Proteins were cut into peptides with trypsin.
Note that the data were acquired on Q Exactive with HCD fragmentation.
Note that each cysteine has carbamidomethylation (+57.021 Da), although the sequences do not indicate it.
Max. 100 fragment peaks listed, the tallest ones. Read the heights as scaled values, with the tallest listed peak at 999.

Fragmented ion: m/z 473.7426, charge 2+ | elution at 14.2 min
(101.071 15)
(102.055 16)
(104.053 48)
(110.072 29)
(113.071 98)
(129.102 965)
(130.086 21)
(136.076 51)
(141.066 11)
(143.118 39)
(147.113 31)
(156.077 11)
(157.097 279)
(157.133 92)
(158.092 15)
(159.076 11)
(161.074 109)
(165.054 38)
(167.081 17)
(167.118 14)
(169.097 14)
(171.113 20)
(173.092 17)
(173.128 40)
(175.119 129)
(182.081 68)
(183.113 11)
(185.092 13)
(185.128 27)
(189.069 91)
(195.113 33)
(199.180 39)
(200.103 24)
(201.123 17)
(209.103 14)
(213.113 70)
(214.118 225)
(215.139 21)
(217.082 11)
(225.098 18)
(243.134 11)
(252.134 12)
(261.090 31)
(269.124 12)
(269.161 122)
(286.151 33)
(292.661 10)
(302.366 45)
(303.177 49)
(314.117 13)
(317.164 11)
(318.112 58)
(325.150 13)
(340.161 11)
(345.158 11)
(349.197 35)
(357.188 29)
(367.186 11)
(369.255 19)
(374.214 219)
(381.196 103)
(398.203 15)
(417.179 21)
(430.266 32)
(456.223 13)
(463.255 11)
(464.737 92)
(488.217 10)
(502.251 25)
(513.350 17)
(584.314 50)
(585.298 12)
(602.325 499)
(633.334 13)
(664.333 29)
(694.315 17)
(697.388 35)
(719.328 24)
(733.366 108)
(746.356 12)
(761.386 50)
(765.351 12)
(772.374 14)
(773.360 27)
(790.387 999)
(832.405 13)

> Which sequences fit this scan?
* GVGMEVAQR (confident)

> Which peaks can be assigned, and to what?
Imm-Q	101.071
Imm-E	102.055
Imm-M	104.053
a2	129.102
internal VA-CO	143.118
b2	157.097
y1-NH3	158.092
internal GM-CO	161.074
internal VA	171.113
y1	175.119
internal GM	189.069
internal AQ	200.103
b3	214.118
internal ME	261.090
y2-NH3	286.151
y5-H2O++	292.661
y2	303.177
a4	317.164
internal GME	318.112
b4	345.158
y3-NH3	357.188
y6++	367.186
y3	374.214
internal VGME	417.179
prec-H2O++	464.737
y5-H2O	584.314
y5-NH3	585.298
y5	602.325
y6	733.366
y7-NH3	773.360
y7	790.387

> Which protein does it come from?
Type 4 apparatus protein DotY (dotY, Q5ZYR7), residues 190 to 198.

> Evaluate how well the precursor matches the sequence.
The error is +0.5 ppm relative to the theoretical m/z of 473.7424.

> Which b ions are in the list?
b2, b3 and b4.